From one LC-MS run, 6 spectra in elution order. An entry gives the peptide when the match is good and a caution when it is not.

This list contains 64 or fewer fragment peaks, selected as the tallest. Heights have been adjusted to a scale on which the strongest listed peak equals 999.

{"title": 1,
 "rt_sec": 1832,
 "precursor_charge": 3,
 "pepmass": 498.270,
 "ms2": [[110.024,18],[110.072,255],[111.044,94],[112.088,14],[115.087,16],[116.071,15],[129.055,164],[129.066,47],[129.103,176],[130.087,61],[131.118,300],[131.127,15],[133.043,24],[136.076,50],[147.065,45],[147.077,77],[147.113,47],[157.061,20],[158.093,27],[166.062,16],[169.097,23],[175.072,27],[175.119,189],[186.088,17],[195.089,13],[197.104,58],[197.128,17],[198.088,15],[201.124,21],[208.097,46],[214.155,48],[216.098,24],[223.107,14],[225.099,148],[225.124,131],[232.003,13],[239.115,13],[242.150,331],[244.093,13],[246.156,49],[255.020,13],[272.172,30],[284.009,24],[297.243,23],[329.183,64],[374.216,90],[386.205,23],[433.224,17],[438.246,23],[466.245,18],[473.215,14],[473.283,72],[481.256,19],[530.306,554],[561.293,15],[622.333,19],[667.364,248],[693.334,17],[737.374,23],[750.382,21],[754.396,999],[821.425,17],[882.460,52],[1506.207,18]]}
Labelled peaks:
y1: 175.119
y2: 246.156
y3: 374.216
y4: 473.283
y5: 530.306
y6: 667.364
y7: 754.396
y8: 882.460
y1-NH3: 158.093
y7-NH3: 737.374
b4-NH3: 481.256
a1: 129.103
internal GQ: 186.088
internal HG: 195.089
internal SH-CO: 197.104
internal QS-H2O: 198.088
internal QL-CO: 214.155
internal QS: 216.098
internal SH: 225.099
internal QL: 242.150
internal LQS: 329.183
internal LQSH: 466.245
H immonium: 110.072
R-NH3 immonium: 112.088
Candidate: [+43.0058]-IRGQLQSHGVQAR (prob. 90%)
Theoretical neutral mass: 1491.8019 Da

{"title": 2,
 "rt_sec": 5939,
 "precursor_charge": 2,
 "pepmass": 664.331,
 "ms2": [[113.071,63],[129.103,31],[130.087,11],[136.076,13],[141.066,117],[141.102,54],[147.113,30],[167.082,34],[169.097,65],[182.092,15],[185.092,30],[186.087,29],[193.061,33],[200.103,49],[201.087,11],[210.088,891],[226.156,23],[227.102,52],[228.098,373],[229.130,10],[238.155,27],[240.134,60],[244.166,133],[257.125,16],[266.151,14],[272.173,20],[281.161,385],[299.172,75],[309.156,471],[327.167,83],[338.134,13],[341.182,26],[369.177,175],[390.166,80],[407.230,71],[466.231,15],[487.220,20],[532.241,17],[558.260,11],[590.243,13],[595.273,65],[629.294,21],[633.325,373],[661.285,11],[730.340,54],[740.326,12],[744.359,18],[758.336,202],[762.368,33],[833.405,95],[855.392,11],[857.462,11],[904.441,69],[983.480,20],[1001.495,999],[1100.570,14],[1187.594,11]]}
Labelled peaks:
y1: 147.113
y2: 244.166
y3: 407.230
y5: 633.325
y6: 762.368
y7: 833.405
y8: 904.441
y9: 1001.495
y10: 1100.570
y11: 1187.594
b1: 141.066
b2: 228.098
b3: 327.167
y1-H2O: 129.103
y1-NH3: 130.087
y2-H2O: 226.156
y6-H2O: 744.359
y9-H2O: 983.480
b2-H2O: 210.088
b3-H2O: 309.156
a1: 113.071
a2: 200.103
a3: 299.172
internal PA-CO: 141.102
internal PA: 169.097
internal AE: 201.087
internal EP: 227.102
internal PAA: 240.134
internal PAAE: 369.177
internal PEY: 390.166
internal PAAEP: 466.231
internal PEYP: 487.220
internal PAAEPE: 595.273
Y immonium: 136.076
Candidate: [+43.0058]-PSVPAAEPEYPK (prob. 99%)
Theoretical neutral mass: 1326.6456 Da

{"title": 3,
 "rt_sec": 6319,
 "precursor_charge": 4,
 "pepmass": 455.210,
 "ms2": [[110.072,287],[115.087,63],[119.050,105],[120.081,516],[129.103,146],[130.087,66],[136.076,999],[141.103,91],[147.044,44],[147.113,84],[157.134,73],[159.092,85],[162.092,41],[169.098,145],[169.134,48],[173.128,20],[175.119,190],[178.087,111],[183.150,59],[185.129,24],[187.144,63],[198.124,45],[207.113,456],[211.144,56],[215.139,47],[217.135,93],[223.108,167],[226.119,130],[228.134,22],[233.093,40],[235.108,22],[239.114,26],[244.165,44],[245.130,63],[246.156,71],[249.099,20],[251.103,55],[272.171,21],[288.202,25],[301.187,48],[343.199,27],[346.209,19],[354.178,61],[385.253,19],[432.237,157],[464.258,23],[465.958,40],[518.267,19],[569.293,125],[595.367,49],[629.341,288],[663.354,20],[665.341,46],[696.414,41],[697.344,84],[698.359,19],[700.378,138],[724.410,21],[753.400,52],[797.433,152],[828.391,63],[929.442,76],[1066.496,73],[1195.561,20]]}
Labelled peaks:
y1: 175.119
y2: 246.156
y3: 432.237
y4: 569.293
y5: 697.344
y6: 828.391
y7: 929.442
y8: 1066.496
y9: 1195.561
b2: 251.103
b2-H2O: 233.093
a2: 223.108
internal PQ-CO: 198.124
internal SF-CO: 207.113
internal FP-CO: 217.135
internal PQ: 226.119
internal SF: 235.108
internal HT: 239.114
internal FP: 245.130
H immonium: 110.072
F immonium: 120.081
Y immonium: 136.076
W immonium: 159.092
Candidate: YSFPQQ[+0.9840]HTMQHWAR (prob. 50%); alternatively YSFPQ[+0.9840]QHTMQHWAR (prob. 45%)
Too few site-determining ions to place the modification firmly.

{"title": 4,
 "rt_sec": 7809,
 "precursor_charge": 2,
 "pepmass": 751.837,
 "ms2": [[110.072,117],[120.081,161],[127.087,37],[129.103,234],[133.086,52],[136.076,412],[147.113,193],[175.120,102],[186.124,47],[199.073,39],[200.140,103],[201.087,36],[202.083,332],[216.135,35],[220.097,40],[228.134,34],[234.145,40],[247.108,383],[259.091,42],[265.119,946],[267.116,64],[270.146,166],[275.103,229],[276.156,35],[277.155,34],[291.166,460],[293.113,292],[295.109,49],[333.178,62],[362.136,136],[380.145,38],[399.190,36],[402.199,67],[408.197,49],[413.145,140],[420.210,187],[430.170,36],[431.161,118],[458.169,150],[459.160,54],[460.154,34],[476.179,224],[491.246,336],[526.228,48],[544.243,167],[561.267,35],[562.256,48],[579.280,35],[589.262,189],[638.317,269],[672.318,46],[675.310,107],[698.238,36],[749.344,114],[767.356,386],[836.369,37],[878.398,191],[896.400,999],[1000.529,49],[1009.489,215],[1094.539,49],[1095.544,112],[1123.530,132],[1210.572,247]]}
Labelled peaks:
y1: 147.113
y2: 234.145
y3: 291.166
y4: 420.210
y5: 491.246
y6: 638.317
y7: 767.356
y8: 896.400
y9: 1009.489
y10: 1123.530
y11: 1210.572
b2: 293.113
b3: 380.145
y1-H2O: 129.103
y2-H2O: 216.135
y4-H2O: 402.199
y7-H2O: 749.344
y8-H2O: 878.398
b2-H2O: 275.103
b3-H2O: 362.136
b4-H2O: 476.179
b5-H2O: 589.262
a2: 265.119
internal NI-CO: 200.140
internal AE: 201.087
internal SN: 202.083
internal NI: 228.134
internal EE: 259.091
F immonium: 120.081
Y immonium: 136.076
Candidate: EYSNIEEFAEGSK (prob. 99%)
Theoretical neutral mass: 1501.6573 Da

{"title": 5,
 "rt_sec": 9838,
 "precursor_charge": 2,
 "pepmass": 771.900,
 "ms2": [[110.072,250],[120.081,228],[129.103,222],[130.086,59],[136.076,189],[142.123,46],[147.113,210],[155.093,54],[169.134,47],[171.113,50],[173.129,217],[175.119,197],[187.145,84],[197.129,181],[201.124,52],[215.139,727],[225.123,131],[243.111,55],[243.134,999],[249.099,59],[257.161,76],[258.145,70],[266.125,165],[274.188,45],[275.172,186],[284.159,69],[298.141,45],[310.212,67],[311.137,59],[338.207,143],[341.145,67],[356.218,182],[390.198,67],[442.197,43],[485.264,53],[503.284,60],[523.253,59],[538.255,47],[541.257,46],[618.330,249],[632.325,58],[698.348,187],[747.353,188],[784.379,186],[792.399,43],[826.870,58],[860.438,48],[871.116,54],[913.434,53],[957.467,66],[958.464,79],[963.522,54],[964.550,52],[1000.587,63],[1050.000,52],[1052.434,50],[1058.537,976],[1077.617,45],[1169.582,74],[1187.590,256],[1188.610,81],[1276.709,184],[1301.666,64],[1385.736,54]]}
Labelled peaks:
y1: 147.113
y2: 275.172
y3: 390.198
y4: 503.284
y5: 632.325
y6: 747.353
y7: 860.438
y9: 1058.537
y10: 1187.590
b2: 243.134
b3: 356.218
b4: 485.264
y1-H2O: 129.103
y1-NH3: 130.086
y2-H2O: 257.161
y2-NH3: 258.145
b2-H2O: 225.123
b3-H2O: 338.207
a2: 215.139
Candidate: ELIEPTLDELDQK (prob. 99%)
Theoretical neutral mass: 1541.7825 Da

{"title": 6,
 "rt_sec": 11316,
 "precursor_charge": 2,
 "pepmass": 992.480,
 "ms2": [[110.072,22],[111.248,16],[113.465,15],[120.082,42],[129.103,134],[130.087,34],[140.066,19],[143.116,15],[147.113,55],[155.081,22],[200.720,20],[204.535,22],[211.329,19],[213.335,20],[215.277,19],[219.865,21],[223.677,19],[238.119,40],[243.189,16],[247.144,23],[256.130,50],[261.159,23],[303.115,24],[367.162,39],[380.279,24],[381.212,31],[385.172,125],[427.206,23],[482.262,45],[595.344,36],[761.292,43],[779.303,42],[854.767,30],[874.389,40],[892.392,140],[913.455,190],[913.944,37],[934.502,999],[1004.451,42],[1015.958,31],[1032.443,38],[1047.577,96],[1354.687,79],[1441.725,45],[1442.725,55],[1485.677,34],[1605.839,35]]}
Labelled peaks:
y1: 147.113
y3: 381.212
y4: 482.262
y5: 595.344
y8: 934.502
y9: 1047.577
y11: 1354.687
y12: 1441.725
y16²⁺: 913.455
b3: 256.130
y1-H2O: 129.103
y1-NH3: 130.087
b3-H2O: 238.119
b10-H2O: 1032.443
b14-NH3: 1485.677
internal PG: 155.081
internal FI: 261.159
internal PGTE: 385.172
F immonium: 120.082
y12 13C: 1442.725
Candidate: GTPGTESC[+57.0215]FIPQNLTSFK (prob. 99%)
Theoretical neutral mass: 1982.9408 Da

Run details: The biological material was derived from Homo sapiens. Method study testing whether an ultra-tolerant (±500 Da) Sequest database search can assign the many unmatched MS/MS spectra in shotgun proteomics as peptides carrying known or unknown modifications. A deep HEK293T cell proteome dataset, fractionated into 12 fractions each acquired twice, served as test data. Experimental condition: strain: HEK293T; material: cells; method: Q Exactive, data-dependent MS/MS. Dissociation method: HCD.